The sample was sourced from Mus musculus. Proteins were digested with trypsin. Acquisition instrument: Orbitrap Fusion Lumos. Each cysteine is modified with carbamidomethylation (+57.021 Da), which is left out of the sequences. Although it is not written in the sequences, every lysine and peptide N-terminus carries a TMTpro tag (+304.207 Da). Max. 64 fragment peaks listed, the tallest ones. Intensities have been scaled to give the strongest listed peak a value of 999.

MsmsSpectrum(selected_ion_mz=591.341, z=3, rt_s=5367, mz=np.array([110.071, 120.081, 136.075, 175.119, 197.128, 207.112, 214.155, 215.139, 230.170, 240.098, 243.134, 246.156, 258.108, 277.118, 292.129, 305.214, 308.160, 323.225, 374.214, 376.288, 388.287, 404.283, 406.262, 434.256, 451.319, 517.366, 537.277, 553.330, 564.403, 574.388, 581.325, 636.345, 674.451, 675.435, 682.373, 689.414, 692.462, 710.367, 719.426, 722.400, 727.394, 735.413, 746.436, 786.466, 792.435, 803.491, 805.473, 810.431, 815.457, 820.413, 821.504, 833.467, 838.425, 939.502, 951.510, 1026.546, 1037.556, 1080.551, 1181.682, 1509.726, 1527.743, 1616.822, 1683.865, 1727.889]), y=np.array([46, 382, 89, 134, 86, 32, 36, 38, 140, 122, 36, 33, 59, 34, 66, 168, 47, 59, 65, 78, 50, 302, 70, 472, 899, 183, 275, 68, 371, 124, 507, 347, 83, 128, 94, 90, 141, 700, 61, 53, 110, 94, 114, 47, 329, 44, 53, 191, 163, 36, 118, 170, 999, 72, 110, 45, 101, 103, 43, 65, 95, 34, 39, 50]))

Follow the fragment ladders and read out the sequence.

Precursor m/z 591.341 at 3+ works out to 1771.001 Da neutral mass.

Beginning at water plus a proton (19.018), read the y ions from the C-terminus:
y1 451.319: +432.301 = K(+304.21)
y2 564.403: +113.084 = L/I
y3 692.462: +128.059 = Q
y4 821.504: +129.042 = E
Difference between MH+ and the last y ion: 950.50 = residues left unassigned

Start at 1.007 (a proton) and follow the b series from the N-terminus:
b1 434.256: +433.249 = E with the terminal +304.21
b2 581.325: +147.069 = F
b3 710.367: +129.042 = E
b4 838.425: +128.058 = Q
b5 951.510: +113.085 = L/I
b6 1080.551: +129.041 = E
Taking water and the last b ion from MH+ leaves 673.45 = residues left unassigned

The sequence assigned to this spectrum is EFEQIEQLK, and its computed mass is 1771.001 Da. The mass differences alone cannot distinguish L from I.

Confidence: 99%
Matched peaks: immonium F 120.08, int(IE-CO) 215.14, int(EQ-H2O) 240.10, int(IE) 243.13, int(EQ) 258.11, int(FE) 277.12, intact tag 305.21, a1 406.26, b1 434.26, y1 451.32, a2 553.33, y2 564.40, b2 581.33, y3-H2O 674.45, y3-NH3 675.44, a3 682.37, y3 692.46, b3 710.37, y4-H2O 803.49, a4 810.43, b4-H2O 820.41, y4 821.50, b4 838.43, b5 951.51, b6 1080.55